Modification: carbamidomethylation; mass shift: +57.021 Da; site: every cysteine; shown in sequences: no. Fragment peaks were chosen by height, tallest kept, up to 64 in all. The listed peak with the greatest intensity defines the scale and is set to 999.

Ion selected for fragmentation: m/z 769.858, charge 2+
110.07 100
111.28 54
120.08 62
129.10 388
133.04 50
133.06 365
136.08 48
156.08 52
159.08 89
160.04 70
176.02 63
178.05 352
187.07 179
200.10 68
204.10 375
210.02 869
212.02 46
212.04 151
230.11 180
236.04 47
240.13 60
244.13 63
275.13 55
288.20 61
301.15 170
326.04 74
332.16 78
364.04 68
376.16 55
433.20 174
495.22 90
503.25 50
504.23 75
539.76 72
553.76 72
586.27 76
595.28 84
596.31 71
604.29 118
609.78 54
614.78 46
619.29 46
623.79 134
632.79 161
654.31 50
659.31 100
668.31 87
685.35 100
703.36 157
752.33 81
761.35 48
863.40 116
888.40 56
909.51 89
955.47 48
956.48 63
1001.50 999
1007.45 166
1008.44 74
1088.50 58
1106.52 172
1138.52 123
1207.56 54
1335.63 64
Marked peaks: 133.06 = y1 +N; 204.10 = y2 +A; 275.13 = y3 +A; 332.16 = y4 +G; 433.20 = y5 +T; 159.08 = b2 +TG; 503.25 = b5 +TKD; 604.29 = b6 +T; 703.36 = b7 +V; 863.40 = b8 +C; 1007.45 = b10 +SG; 504.23 = b10^2+; 1106.52 = b11 +V; 553.76 = b11^2+; 1207.56 = b12 +T; 632.79 = b13^2+ +G; 1335.63 = b14 +A; 668.31 = b14^2+; 187.07 = y2-NH3; 685.35 = b7-H2O; 495.22 = b10-H2O^2+; 1088.50 = b11-H2O; 595.28 = b12-H2O^2+; 623.79 = b13-H2O^2+; 761.35 = precursor-NH3^2+; 200.10 = internal GAA; 230.11 = internal TGA; 244.13 = internal SGV; 301.15 = internal TGAA; 133.04 = immonium C(cam)
Best match: TGTKDTVCSGVTGAAN - very strong
Chemical formula: C60H103N19O26S | Calculated monoisotopic mass: 1537.7042 Da | Matched intensity: 44% | Backbone bonds with an ion: 11 of 15 | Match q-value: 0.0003 | Source protein: Perilipin-4 (PLIN4, Q96Q06) | Protein's organism: Homo sapiens | Neutral mass: 1537.701 Da | Specificity: one end was not made by the enzyme | Stretches of unproven order: T1-G2, T3-D5, S9-G10

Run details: The sample was prepared from Homo sapiens. Conditions of this sample: material: prefrontal cortex, sarkosyl-insoluble filament extract; clinical group: FTLD-TDP type C; extract: sarkosyl-insoluble, chymotrypsin digest; fraction: 1. Enzyme used for proteolysis: chymotrypsin. The peptide ions were fragmented by HCD; the mass spectrometer was Q Exactive Plus.